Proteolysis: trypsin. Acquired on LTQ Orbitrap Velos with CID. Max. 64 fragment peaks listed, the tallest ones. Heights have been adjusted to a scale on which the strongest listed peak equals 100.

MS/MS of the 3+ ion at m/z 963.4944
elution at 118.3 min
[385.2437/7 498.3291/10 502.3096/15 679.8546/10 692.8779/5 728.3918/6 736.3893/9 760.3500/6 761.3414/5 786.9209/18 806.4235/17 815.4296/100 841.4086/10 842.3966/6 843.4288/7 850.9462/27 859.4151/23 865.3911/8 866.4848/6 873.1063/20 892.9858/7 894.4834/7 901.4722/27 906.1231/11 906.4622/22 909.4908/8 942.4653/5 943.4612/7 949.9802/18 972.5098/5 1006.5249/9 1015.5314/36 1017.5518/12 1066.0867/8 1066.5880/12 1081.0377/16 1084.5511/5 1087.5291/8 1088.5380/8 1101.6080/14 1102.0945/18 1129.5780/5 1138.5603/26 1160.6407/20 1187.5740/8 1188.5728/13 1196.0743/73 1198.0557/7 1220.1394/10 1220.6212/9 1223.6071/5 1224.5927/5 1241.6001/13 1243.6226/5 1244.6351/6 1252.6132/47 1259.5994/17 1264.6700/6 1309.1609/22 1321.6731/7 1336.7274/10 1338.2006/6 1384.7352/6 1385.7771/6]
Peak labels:
* 502.3096 = y5
* 1129.5780 = y12
* 679.8546 = y14(2+)
* 736.3893 = y15(2+)
* 786.9209 = y16(2+)
* 815.4296 = y17(2+)
* 850.9462 = y18(2+)
* 901.4722 = y19(2+)
* 1015.5314 = y21(2+)
* 1081.0377 = y22(2+)
* 1138.5603 = y23(2+)
* 1196.0743 = y24(2+)
* 1252.6132 = y25(2+)
* 1309.1609 = y26(2+)
* 873.1063 = y26(3+)
* 385.2437 = b4
* 498.3291 = b5
* 728.3918 = b7
* 859.4151 = b8
* 972.5098 = b9
* 1087.5291 = b10
* 1188.5728 = b11
* 1259.5994 = b12
* 806.4235 = y17-H2O(2+)
* 949.9802 = y20-H2O(2+)
* 1006.5249 = y21-H2O(2+)
* 1187.5740 = y24-NH3(2+)
* 1243.6226 = y25-H2O(2+)
* 841.4086 = b8-H2O
* 1241.6001 = b12-H2O
* 1088.5380 = b10+i
Assignment: TAVILDDMIDTAGTITQGAQ(+0.98)AAIDAGAKR (more likely than not, 75%); else TAVILDDMIDTAGTITQ(+0.98)GAQAAIDAGAKR (less likely, 15%)
Localization is not certain.
Neutral mass: 2887.461 Da